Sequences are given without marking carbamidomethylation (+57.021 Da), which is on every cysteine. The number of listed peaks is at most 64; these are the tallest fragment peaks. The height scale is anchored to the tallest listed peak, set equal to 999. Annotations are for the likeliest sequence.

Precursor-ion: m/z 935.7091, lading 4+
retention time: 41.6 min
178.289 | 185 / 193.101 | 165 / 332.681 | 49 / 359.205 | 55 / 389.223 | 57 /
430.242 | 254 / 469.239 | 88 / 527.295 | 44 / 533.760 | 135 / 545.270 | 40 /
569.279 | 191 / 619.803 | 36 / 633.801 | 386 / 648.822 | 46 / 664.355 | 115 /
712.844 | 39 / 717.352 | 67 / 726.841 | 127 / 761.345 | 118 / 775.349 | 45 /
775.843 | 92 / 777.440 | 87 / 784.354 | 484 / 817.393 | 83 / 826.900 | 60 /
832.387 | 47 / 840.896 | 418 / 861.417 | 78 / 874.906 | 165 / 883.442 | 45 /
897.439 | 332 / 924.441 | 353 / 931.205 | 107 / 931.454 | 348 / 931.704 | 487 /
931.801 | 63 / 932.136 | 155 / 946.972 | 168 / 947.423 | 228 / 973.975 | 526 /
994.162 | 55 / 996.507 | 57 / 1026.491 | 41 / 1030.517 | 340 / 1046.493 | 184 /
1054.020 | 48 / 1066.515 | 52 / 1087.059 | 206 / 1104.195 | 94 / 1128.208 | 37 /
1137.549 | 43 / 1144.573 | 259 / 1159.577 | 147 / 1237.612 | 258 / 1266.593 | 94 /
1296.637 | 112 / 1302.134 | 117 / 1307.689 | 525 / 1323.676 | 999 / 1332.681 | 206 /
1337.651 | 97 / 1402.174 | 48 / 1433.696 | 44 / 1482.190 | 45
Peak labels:
y3 +PSR 359.205
y4 +A 430.242
y5 +D 545.270
y7 +SE 761.345
y8 +W 947.423
y9 +V 1046.493
y10 +L 1159.577
y11 +H 1296.637
y11^2+ 648.822
y12 +H 1433.696
y12^2+ 717.352
y14^2+ +EA 817.393
y15^2+ +D 874.906
y16^2+ +V 924.441
y17^2+ +V 973.975
y18^2+ +L 1030.517
y19^2+ +L 1087.059
y20^2+ +D 1144.573
y21^2+ +W 1237.612
y22^2+ +E 1302.134
y23^2+ +A 1337.651
y24^2+ +E 1402.174
y25^2+ +C 1482.190
b4 527.295
b5 +H 664.355
b5^2+ 332.681
b6 +L 777.440
b6^2+ 389.223
b7^2+ +C 469.239
b8 +E 1066.515
b8^2+ 533.760
b9 +A 1137.549
b9^2+ 569.279
b10 +E 1266.593
b10^2+ 633.801
b11^2+ +W 726.841
b12^2+ +D 784.354
b13^2+ +L 840.896
b14^2+ +L 897.439
b15^2+ +V 946.972
b16^2+ +V 996.507
b17^2+ +D 1054.020
b23^3+ 931.801
b27^3+ 1104.195
b12-H2O^2+ 775.349
b12-NH3^2+ 775.843
b13-NH3^2+ 832.387
parent-H2O^4+ 931.205
parent-NH3^4+ 931.454
parent-NH3^4+ iso1 931.704
b23^3+ iso1 932.136
Proposed peptide: QRLEHLCEAEWDLLVVDEAHHLVWSEDAPSR (95%)
PTMs: only the fixed ones
Chemical formula: C164H247N47O52S
Calculated mass: 3738.7849 Da
Precursor error: +6.0 ppm
Explained intensity: 77%
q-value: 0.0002
From protein: RNA polymerase-associated protein RapA (rapA, P60241)
Protein positions: 264-294

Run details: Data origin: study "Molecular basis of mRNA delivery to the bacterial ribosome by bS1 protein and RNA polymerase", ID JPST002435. In terms of species, the sample is from Escherichia coli. The sample: fraction: peptide SEC fraction 6. The peptides come from proteins digested with trypsin. The instrument in this experiment was Orbitrap Fusion Lumos; ions were fragmented by HCD.